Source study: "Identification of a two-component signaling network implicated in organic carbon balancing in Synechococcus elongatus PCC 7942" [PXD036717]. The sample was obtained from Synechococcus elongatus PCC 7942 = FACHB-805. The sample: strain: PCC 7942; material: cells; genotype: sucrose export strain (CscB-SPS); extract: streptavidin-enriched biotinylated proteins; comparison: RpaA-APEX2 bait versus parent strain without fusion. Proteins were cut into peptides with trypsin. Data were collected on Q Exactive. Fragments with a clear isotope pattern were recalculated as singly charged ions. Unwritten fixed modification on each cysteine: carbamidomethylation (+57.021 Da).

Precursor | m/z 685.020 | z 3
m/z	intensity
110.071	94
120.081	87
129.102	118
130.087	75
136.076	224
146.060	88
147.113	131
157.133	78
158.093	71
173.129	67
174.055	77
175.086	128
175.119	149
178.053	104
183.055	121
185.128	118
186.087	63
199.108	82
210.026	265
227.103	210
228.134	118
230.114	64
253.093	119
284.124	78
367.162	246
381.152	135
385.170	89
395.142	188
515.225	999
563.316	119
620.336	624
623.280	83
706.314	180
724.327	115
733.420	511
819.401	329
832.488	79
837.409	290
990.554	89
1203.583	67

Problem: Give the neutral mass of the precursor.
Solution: 2052.038 Da [(m/z − 1.00728) × 3].

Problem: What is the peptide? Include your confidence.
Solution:
1. DHQLETLPEGTVIGTSSLR, probability 90%

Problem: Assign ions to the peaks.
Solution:
175.119  y(1)+
563.316  y(5)+
620.336  y(6)+
733.420  y(7)+
832.488  y(8)+
990.554  y(10)+
253.093  b(2)+
381.152  b(3)+
623.280  b(5)+
724.327  b(6)+
837.409  b(7)+
158.093  y(1)-NH3+
706.314  b(6)-H2O+
819.401  b(7)-H2O+
199.108  int. PE-CO
227.103  int. PE
284.124  int. PEG
385.170  int. PEGT
110.071  H immonium

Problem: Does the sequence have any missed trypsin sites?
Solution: Count: 0.

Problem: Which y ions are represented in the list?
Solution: y1, y5, y6, y7, y8 and y10.

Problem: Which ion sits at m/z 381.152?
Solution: Ion b(3)+ is the peak at m/z 381.152: the first 3 residues (DHQ), charge 1+.

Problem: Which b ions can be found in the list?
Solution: b2, b3, b5, b6 and b7.